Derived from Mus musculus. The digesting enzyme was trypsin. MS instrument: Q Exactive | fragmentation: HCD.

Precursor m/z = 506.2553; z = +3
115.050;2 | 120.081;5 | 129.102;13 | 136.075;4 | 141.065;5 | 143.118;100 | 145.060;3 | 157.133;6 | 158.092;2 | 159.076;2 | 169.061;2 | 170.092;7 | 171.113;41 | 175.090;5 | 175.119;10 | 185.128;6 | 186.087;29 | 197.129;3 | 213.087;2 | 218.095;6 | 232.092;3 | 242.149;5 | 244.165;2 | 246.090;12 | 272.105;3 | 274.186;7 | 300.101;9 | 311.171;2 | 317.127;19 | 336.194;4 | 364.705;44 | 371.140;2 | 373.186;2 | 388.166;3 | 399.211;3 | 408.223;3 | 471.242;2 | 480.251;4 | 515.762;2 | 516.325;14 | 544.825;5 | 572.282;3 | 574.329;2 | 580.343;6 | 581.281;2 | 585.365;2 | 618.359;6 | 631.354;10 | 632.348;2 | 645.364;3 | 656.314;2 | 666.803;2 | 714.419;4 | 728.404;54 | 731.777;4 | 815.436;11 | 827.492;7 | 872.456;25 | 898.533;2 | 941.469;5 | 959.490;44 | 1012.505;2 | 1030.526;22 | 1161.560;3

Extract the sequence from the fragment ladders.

With m/z 506.2553 and charge 3+, the precursor has a neutral mass of 1515.744 Da.

Reading from the C-terminal end, the y series starts at water plus a proton (19.018):
y1 175.119: +156.101 = R
y2 274.186: +99.067 = V
y? 516.325: +242.139 = a gap that may be E + L/I, or K + N (this step gives no order)
y? 631.354: +115.029 = D
y? 728.404: +97.050 = P
y? 815.436: +87.032 = S
y? 872.456: +57.020 = G
y? 959.490: +87.034 = S
y? 1030.526: +71.036 = A
y? 1161.560: +131.034 = M
Last y -> MH+ (whole peptide): 355.19 = a gap of unknown composition

b series (read from the N-terminus; start 1.007, a proton):
b2 171.113: +170.106 = a gap that may be A + V, or G + L/I (this step gives no order)
b3 242.149: +71.036 = A

Between the cleavages of b 242.149 and y 1161.560, by the precursor mass: 114.05 = N

These singly charged ions give only part of the sequence: (170.106 Da)ANMASGSPD(242.139 Da)VR.

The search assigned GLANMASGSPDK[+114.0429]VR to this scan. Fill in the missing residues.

- GL: calculated 170.106, observed 170.106
- K[+114.0429]: calculated 242.138, observed 242.139
Peptide mass: 1515.746 Da (calculated).

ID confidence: confident
Fragment annotation:
  141.065 int(AS-H2O)
  143.118 a2
  145.060 int(SG)
  157.133 int(LA-CO)
  158.092 y1-NH3
  159.076 int(AS)
  171.113 b2
  175.119 y1
  185.128 int(LA)
  186.087 int(AN)
  213.087 int(PD)
  218.095 int(NM-CO)
  232.092 int(SGS)
  242.149 b3
  246.090 int(NM)
  274.186 y2
  317.127 int(ANM)
  364.705 y5^2
  388.166 int(ANMA)
  399.211 y6-H2O^2
  408.223 y6^2
  471.242 y8-H2O^2
  480.251 y8^2
  515.762 y9^2
  516.325 y3
  572.282 y10-H2O^2
  581.281 y10^2
  631.354 y4
  728.404 y5
  815.436 y6
  872.456 y7
  941.469 y8-H2O
  959.490 y8
  1012.505 y9-H2O
  1030.526 y9
  1161.560 y10